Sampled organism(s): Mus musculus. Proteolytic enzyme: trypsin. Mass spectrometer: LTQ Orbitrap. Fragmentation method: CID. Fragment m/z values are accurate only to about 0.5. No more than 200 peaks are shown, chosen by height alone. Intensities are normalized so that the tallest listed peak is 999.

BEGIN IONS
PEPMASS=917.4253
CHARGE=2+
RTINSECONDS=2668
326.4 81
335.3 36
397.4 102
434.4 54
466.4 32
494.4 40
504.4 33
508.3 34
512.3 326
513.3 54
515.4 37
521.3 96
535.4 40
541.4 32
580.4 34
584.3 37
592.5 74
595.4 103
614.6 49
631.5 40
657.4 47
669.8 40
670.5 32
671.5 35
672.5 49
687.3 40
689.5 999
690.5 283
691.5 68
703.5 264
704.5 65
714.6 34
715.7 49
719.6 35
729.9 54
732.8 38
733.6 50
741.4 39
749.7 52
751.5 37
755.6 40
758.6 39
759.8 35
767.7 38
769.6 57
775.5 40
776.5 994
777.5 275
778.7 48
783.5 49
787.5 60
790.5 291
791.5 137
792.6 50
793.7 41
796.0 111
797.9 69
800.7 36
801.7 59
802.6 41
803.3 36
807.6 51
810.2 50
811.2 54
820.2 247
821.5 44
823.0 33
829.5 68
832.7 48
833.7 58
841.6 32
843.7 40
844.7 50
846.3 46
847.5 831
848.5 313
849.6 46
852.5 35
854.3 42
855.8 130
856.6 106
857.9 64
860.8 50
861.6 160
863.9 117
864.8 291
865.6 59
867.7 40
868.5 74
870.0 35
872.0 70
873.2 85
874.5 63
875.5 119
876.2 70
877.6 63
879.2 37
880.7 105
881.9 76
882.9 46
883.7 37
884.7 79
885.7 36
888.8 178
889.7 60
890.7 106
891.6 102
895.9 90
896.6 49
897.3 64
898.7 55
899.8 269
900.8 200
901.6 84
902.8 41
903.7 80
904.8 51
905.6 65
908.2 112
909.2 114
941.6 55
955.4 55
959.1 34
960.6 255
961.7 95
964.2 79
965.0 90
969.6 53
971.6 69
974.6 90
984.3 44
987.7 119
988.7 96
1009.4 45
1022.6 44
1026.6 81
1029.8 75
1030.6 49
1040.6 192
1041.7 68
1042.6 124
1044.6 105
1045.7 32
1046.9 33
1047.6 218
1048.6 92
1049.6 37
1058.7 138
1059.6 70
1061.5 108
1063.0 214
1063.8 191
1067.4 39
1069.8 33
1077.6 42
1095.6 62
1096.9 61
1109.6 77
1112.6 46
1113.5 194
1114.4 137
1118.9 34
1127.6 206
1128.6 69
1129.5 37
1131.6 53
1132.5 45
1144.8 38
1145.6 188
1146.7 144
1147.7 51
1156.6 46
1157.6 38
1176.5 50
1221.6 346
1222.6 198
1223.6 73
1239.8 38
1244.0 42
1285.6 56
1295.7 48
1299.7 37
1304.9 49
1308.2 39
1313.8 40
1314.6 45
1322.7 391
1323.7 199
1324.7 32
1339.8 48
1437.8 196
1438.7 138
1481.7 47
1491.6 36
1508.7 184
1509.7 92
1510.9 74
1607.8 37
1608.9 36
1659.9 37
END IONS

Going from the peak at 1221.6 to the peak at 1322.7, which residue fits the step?
The interval measures 101.1 and matches threonine (T), residue mass 101.0.

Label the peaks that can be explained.
335.3,y2 +C(+57.02)R
434.4,y3 +V
521.3,y4 +S
689.5,y6 +PA
776.5,y7 +S
847.5,y8 +A
960.6,y9 +L
1047.6,y10 +S
1221.6,y11 +C(+71.04)
1322.7,y12 +T
1437.8,y13 +D
1508.7,y14 +A
1607.8,y15 +V
326.4,b3 +PEV
397.4,b4 +A
512.3,b5 +D
874.5,b8 +TC(+71.04)S
987.7,b9 +L
1058.7,b10 +A
1145.6,b11 +S
1659.9,b16
829.5,y8-H2O
494.4,b5-H2O
595.4,b6-H2O
969.6,b9-H2O
1040.6,b10-H2O
1127.6,b11-H2O
1295.7,b13-H2O
513.3,b5 iso1
690.5,y6 iso1
777.5,y7 iso1
848.5,y8 iso1
961.7,y9 iso1
988.7,b9 iso1
1041.7,b10-H2O iso1
1048.6,y10 iso1
1059.6,b10 iso1
1128.6,b11-H2O iso1
1146.7,b11 iso1
1222.6,y11 iso1
1323.7,y12 iso1
1438.7,y13 iso1
1509.7,y14 iso1
1608.9,y15 iso1

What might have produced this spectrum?
PEVADTC(+71.04)SLASPASVC(+57.02)R
Est. probability: 90%
Lower-ranked matches: n/a

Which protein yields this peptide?
Leukotriene A-4 hydrolase (Lta4h, P24527), residues 2 to 18.

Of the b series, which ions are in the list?
b3, b4, b5, b8, b9, b10, b11 and b16.

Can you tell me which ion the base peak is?
Ion: y6. m/z: 689.5. Corresponds to the last 6 residues (PASVCR), charge 1+.

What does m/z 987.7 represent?
You are looking at b9 at m/z 987.7, which corresponds to the first 9 residues (PEVADTCSL), charge 1+.